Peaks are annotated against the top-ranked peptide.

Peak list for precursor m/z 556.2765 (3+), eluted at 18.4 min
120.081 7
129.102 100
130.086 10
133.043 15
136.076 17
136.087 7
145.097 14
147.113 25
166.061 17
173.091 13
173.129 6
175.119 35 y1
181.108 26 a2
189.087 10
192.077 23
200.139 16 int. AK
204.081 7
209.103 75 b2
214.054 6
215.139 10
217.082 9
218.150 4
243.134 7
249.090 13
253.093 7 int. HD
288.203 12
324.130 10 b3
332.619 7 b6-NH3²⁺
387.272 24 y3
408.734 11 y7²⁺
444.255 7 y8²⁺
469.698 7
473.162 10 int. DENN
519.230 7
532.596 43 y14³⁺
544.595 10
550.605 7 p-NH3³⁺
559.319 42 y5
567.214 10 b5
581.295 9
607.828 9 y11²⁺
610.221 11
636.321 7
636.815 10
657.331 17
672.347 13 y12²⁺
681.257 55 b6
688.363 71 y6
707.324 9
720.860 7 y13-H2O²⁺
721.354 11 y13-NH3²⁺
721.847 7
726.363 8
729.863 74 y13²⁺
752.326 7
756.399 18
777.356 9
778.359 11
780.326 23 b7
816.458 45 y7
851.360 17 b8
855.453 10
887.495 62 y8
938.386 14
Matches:
  AHDENNVAKEGDIVR | 99%
Elemental formula: C68H111N23O26 | Theoretical neutral mass: 1665.8071 Da | Share of listed intensity explained: 59% | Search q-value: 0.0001 | Stretches of unproven order: G11-D12, I13-V14

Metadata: The proteins had been digested by trypsin.